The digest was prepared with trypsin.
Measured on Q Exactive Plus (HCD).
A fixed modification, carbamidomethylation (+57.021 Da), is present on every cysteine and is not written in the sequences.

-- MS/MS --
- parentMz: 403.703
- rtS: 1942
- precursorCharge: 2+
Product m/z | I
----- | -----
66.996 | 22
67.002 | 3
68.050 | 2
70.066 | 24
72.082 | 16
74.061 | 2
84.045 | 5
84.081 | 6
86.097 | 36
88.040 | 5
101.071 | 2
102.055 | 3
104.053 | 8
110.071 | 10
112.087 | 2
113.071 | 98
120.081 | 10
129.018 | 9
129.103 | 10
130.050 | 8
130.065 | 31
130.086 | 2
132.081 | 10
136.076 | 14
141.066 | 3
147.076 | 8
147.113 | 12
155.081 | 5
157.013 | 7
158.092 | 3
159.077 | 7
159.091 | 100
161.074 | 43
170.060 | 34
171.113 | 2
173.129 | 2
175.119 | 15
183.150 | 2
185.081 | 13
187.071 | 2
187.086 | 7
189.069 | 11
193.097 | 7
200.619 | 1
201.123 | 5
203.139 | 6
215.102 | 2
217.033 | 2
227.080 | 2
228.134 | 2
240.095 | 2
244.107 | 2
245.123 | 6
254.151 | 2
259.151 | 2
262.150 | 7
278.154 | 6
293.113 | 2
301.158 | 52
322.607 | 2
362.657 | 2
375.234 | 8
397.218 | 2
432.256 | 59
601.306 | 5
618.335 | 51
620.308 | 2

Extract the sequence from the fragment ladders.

The neutral mass calculated from the precursor m/z 403.703 and charge 2+ is 805.391 Da.

For the y series, read from the C-terminus and start from water plus a proton (19.018):
y1 175.119: +156.101 = R
y2 262.150: +87.031 = S
y3 375.234: +113.084 = L/I
y4 432.256: +57.022 = G
y5 618.335: +186.079 = W
Last y ion to whole peptide (MH+): 188.06 = perhaps G + M, or S + T (order unknown)

The steps fix [gap 188.06]WGLSR, where a mass stands for residues that they leave open. L stands for leucine or isoleucine, which have the same mass.

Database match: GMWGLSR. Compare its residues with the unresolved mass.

188.06 Da is GM, whose residues add up to 188.062.
The whole peptide comes to 805.390 Da, against 805.391 measured.

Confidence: 0.99
Fragment matches:
imm L/I	86.097
imm M	104.053
imm R-NH3	112.087
y1-NH3+	158.092
imm W	159.091
a2+	161.074
int GL	171.113
int LS-CO	173.129
y1+	175.119
b2+	189.069
int LS	201.123
int WG	244.107
y2-NH3+	245.123
y2+	262.150
y5-NH3++	301.158
y3+	375.234
y4+	432.256
y5-NH3+	601.306
y5+	618.335